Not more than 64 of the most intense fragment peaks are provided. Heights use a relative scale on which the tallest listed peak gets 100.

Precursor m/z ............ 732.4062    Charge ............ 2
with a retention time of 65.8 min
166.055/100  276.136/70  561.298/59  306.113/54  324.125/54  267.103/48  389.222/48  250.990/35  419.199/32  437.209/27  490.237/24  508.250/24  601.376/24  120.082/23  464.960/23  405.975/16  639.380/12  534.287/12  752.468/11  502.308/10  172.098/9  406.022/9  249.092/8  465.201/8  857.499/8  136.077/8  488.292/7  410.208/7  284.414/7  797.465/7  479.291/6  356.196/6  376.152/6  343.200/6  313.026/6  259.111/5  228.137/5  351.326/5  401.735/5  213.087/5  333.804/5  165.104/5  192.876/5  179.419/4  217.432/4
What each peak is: {"120.082": "immonium F", "166.055": "y1", "228.137": "internal-VQ", "249.092": "y2-H2O", "259.111": "b2-NH3", "267.103": "y2", "276.136": "b2", "306.113": "y3-H2O", "324.125": "y3", "343.200": "internal-ALGT", "356.196": "internal-VQQ", "389.222": "b3", "419.199": "y4-H2O", "437.209": "y4", "490.237": "y5-H2O", "502.308": "b4", "508.250": "y5", "601.376": "b5", "857.499": "b7"}
Best match: FQLLVQQVALGTM(ox)
Estimated probability: 0.99
Other possibilities: nothing close
Elemental formula: C66H110N16O19S | Matched intensity: 67% | Neutral mass: 1462.798 Da

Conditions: Sample source (organism): Homo sapiens. Fragmented by HCD.